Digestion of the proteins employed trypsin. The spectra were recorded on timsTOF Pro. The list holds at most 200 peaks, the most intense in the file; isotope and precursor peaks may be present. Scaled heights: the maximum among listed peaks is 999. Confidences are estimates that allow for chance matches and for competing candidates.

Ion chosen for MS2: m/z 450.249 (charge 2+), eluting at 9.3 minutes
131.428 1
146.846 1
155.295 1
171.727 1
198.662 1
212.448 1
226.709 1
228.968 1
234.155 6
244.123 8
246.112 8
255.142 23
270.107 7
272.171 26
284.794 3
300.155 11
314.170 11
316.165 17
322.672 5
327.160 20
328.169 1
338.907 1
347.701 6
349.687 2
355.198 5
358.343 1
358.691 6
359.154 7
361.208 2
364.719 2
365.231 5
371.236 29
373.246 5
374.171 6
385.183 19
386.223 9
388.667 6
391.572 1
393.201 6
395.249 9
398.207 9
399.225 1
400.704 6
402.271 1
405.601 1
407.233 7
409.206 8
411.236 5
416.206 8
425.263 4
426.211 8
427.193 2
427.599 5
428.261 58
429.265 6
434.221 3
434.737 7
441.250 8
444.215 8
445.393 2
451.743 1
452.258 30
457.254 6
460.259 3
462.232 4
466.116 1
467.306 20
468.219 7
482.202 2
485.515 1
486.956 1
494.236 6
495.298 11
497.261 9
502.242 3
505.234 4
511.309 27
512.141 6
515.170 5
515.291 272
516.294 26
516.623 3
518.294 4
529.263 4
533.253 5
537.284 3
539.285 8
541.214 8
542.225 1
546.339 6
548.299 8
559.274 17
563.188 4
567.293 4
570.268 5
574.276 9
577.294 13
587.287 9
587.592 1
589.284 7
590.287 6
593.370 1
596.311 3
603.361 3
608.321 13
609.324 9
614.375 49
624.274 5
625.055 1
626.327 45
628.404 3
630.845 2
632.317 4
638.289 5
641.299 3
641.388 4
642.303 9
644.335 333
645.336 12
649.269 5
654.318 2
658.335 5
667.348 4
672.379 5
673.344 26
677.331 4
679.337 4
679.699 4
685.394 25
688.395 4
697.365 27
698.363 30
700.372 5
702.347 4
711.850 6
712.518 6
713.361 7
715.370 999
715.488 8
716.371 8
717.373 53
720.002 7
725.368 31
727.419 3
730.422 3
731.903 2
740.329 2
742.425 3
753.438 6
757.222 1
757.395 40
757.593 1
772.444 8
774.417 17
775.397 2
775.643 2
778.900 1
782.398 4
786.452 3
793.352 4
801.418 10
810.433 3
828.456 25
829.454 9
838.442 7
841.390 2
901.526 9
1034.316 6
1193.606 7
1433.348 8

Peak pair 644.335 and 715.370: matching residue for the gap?
Taking the difference yields 71.035, in agreement with alanine (A), residue mass 71.037.

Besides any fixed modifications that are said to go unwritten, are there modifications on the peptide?
Modifications to report: none.

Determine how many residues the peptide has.
9 residues long.

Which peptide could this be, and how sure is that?
AIAESGVPR (prob. 0.99)

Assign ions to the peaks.
y(2)-NH3 255.14 | y(2) 272.17 | internal-IAE 314.17 | y(6) 2+ 322.67 | y(3) 371.24 | y(4)-NH3 411.24 | y(4) 428.26 | y(4) 13C 429.27 | y(5) 515.29 | y(5) 13C 516.29 | b(6) 529.26 | y(6)-H2O 626.33 | y(6) 644.34 | y(6) 13C 645.34 | y(7)-H2O 697.37 | y(7) 715.37 | y(7) 13C 716.37 | y(8) 828.46 | y(8) 13C 829.45

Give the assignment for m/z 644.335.
The peak at m/z 644.335 comes from y(6), that is, the last 6 residues (ESGVPR), charge 1+.

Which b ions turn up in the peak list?
b6.